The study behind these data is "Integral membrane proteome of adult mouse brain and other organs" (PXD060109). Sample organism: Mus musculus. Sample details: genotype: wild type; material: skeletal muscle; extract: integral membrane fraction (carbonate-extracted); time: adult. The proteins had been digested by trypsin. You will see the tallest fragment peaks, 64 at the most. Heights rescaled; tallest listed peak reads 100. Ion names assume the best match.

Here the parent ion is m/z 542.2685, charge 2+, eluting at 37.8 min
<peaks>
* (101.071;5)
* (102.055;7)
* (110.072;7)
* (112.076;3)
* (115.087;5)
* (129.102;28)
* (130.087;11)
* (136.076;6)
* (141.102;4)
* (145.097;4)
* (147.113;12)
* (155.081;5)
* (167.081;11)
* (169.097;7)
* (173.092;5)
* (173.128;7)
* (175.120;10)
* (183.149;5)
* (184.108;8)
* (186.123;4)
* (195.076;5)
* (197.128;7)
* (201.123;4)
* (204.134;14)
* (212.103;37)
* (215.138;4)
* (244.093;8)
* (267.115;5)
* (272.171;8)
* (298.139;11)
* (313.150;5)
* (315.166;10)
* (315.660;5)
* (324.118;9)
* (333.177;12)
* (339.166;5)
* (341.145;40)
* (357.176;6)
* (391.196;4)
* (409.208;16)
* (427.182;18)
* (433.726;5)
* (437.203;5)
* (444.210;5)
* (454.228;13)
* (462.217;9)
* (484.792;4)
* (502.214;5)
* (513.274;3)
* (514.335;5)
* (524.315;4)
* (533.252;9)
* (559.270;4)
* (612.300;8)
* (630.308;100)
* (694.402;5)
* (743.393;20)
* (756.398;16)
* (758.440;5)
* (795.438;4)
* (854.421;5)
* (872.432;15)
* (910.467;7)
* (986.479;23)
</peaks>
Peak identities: 630.31 -> y6; 341.15 -> b3; 212.10 -> b2; 129.10 -> y1-H2O; 986.48 -> y9; 743.39 -> y7; 427.18 -> internal PAEE; 872.43 -> y8; 204.13 -> y2; 454.23 -> b4; 147.11 -> y1; 333.18 -> y3; 298.14 -> internal PAE; 130.09 -> y1-NH3; 315.17 -> y3-H2O; 324.12 -> b3-NH3; 462.22 -> y4; 533.25 -> y5; 184.11 -> a2; 244.09 -> internal NE; 612.30 -> y6-H2O; 102.06 -> imm(E); 169.10 -> internal PA; 357.18 -> internal NEL; 315.66 -> y6(2+); 437.20 -> b4-NH3; 195.08 -> b2-NH3; 444.21 -> y4-H2O; 313.15 -> a3; 339.17 -> internal NEL-H2O; 854.42 -> y8-H2O; 186.12 -> y2-H2O; 141.10 -> internal PA-CO
Ranking: {"PNELPAEEGK": "99%"}
Calculated monoisotopic mass: 1082.5244 Da
Precursor error: -1.8 ppm
Matched intensity: 71%
Bonds covered: 9 of 9
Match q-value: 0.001
Species: Mus musculus
Neutral mass: 1082.522 Da
Order not fixed by the main ion series: none